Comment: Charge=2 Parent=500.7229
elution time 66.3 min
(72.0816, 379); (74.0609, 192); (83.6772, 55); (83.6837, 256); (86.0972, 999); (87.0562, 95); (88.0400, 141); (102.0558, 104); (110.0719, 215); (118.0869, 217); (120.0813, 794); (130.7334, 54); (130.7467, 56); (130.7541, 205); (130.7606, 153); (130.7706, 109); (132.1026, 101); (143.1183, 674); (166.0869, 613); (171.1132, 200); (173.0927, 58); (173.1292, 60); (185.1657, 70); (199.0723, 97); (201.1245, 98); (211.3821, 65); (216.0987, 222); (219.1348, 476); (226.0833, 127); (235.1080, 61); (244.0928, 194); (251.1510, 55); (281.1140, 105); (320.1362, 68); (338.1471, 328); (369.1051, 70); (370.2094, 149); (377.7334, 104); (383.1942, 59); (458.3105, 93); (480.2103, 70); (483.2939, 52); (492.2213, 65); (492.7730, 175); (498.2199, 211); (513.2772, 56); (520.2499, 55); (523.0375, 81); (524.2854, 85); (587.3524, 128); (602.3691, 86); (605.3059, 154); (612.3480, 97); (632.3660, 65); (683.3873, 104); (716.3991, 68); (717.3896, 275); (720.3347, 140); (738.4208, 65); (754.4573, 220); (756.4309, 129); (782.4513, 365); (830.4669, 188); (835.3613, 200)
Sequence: AEHPGLDDF
Match probability: 0.99
Mods: none | Formula: C44H61N11O16 | Mass error: +1.5 ppm | Explained intensity: 38% | Protein: Pro-thyrotropin-releasing hormone (TRH, P20396) | Protein's organism: Homo sapiens | Precursor neutral mass: 999.431 Da | Order not shown by the fragments: A1-H3, P4-G5
Matched peaks: 166.0869 [y1], 281.1140 [y2], 338.1471 [b3], 492.2213 [b5], 605.3059 [b6], 720.3347 [b7], 835.3613 [b8], 320.1362 [b3-H2O], 173.0927 [a2], 383.1942 [internal-PGLD], 498.2199 [internal-PGLDD], 86.0972 [imm L/I], 88.0400 [imm D], 102.0558 [imm E], 110.0719 [imm H], 120.0813 [imm F]

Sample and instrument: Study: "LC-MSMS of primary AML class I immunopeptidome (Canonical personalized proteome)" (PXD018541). The sample was obtained from Homo sapiens. The study sought tumor-specific antigens for an anti-leukemia vaccine by deep profiling of MHC class I-presented peptides from primary acute myeloid leukemia samples of 19 patients. Immunopeptidomes were searched against personalized canonical proteomes derived from each patient's RNA sequencing. One patient sample was expanded as a xenograft tumor in immunodeficient mice. Conditions of this sample: material: xenograft tumor from NSG mouse; clinical group: acute myeloid leukemia; extract: MHC class I peptides. The peptides were analyzed without enzymatic digestion. Acquisition instrument: Q Exactive HF.